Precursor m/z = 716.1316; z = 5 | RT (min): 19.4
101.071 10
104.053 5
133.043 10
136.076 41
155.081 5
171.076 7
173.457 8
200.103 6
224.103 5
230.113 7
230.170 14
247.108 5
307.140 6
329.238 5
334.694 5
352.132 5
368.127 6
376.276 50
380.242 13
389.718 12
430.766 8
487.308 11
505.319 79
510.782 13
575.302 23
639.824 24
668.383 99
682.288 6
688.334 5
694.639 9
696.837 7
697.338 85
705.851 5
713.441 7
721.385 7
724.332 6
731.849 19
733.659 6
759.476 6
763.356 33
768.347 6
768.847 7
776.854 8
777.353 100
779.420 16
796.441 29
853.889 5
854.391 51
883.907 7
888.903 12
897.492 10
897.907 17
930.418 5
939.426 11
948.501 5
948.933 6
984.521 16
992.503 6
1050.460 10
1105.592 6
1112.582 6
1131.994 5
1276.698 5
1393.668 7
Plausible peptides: {"[TMT6plex]-GK[TMT6plex]DTC[Carbamidomethyl]EEDC[Carbamidomethyl]PGSTM[Oxidation]GYMAQSTQYEK[TMT6plex]": "95%", "[TMT6plex]-GK[TMT6plex]DTC[Carbamidomethyl]EEDC[Carbamidomethyl]PGSTMGYM[Oxidation]AQSTQYEK[TMT6plex]": "5%"}
These differ only in where the modification sits.
Modifications: a TMT 6/10/11-plex tag on the N-terminus, a TMT 6/10/11-plex tag on K2, carbamidomethylation on C5, carbamidomethylation on C9, oxidation on M14 and a TMT 6/10/11-plex tag on K25
Formula: C139[13C]12H237N34[15N]3O54S4
Matched intensity: 81%
Cleavages seen: 18 of 24
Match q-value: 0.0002
Neutral mass: 3575.622 Da
Peak labels under the best match:
101.071 10 immonium Q
104.053 5 immonium M
133.043 10 immonium C(cam)
136.076 41 immonium Y
155.081 5 PG internal
171.076 7 n/a
173.457 8 n/a
200.103 6 AQ internal
224.103 5 n/a
230.113 7 TQ internal
230.170 14 cleaved tag
247.108 5 n/a
307.140 6 n/a
329.238 5 n/a
334.694 5 y3^2
352.132 5 GYM internal
368.127 6 M[Oxidation]GY internal
376.276 50 y1
380.242 13 b3^2
389.718 12 y4-18^2
430.766 8 b4^2
487.308 11 y2-18
505.319 79 y2
510.782 13 b5^2
575.302 23 b6^2
639.824 24 b7^2
668.383 99 y3
682.288 6 n/a
688.334 5 b8-18^2
694.639 9 n/a
696.837 7 n/a
697.338 85 b8^2
705.851 5 n/a
713.441 7 n/a
721.385 7 n/a
724.332 6 n/a
731.849 19 n/a
733.659 6 n/a
759.476 6 b3
763.356 33 n/a
768.347 6 b9-18^2
768.847 7 b9-17^2
776.854 8 n/a
777.353 100 b9^2
779.420 16 y4-17
796.441 29 y4
853.889 5 n/a
854.391 51 b11^2
883.907 7 n/a
888.903 12 b12-18^2
897.492 10 y5
897.907 17 b12^2
930.418 5 n/a
939.426 11 b13-18^2
948.501 5 n/a
948.933 6 n/a
984.521 16 y6
992.503 6 n/a
1050.460 10 b15^2
1105.592 6 n/a
1112.582 6 y7
1131.994 5 b16^2
1276.698 5 n/a
1393.668 7 b8

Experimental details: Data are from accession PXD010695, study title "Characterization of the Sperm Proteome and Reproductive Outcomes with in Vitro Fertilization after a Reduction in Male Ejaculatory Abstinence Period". This sample is of Homo sapiens origin. Sample conditions: material: sperm from semen; clinical group: normal. Proteins were subjected to digestion with trypsin. Mass spectrometer: Orbitrap Fusion. Fragmentation method: HCD.